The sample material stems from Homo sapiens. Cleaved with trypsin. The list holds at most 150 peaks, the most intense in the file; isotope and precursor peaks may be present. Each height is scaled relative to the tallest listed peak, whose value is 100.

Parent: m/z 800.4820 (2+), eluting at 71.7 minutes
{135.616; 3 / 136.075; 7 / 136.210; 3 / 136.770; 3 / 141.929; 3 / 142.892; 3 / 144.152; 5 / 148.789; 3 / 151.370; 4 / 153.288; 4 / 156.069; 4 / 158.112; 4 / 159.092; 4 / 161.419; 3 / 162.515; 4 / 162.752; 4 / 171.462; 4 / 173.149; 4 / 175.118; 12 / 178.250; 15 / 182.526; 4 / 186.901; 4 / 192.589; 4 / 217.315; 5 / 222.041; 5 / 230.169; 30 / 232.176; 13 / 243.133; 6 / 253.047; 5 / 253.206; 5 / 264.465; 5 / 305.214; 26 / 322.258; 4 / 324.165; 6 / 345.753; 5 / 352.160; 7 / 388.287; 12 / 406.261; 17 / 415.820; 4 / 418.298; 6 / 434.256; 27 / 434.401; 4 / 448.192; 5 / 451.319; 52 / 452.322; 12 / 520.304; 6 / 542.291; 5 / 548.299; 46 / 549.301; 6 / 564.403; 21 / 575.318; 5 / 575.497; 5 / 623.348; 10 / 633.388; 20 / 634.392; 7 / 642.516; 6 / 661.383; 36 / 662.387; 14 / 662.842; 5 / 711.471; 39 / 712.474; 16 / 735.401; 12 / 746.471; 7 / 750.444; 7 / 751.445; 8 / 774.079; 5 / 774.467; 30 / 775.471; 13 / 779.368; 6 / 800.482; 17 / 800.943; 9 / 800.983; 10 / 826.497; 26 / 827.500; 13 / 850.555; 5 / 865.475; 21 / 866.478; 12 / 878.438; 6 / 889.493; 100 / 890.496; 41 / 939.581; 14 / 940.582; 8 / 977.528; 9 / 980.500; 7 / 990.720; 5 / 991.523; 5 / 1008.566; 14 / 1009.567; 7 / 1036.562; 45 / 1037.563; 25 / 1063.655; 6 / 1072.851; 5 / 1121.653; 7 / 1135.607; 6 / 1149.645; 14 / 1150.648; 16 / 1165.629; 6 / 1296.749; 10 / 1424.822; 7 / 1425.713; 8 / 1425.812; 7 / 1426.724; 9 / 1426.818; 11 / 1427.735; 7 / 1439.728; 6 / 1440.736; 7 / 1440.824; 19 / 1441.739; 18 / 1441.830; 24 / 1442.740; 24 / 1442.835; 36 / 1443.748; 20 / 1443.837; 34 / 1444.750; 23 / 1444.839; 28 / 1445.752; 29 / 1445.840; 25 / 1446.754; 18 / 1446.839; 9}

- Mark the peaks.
  y1 +K[+304.2071] (451.319); y2 +I (564.403); y3 +F (711.471); y4 +D (826.497); y5 +L (939.581); b1 +[+304.2071]-E (434.256); b2 +N (548.299); b3 +L (661.383); b4 +L (774.467); b5 +D (889.493); b6 +F (1036.562); b7 +I (1149.645); a1 (406.261); a2 (520.304); a3 (633.388); a4 (746.471); a6 (1008.566); a7 (1121.653); p++ (800.482); cleaved tag (305.214); y1 isotope (452.322); b2 isotope (549.301); a3 isotope (634.392); b3 isotope (662.387); y3 isotope (712.474); b4 isotope (775.471); p++ isotope (800.983); y4 isotope (827.500); b5 isotope (890.496); y5 isotope (940.582); a6 isotope (1009.567); b6 isotope (1037.563); b7 isotope (1150.648)

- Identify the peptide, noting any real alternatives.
  [+304.2071]-ENLLDFIK[+304.2071] 0.99

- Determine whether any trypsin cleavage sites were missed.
  None.

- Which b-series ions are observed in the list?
  b1, b2, b3, b4, b5, b6 and b7.

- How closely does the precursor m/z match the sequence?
  By calculation the m/z is 800.4837, which means an error of -2.1 ppm.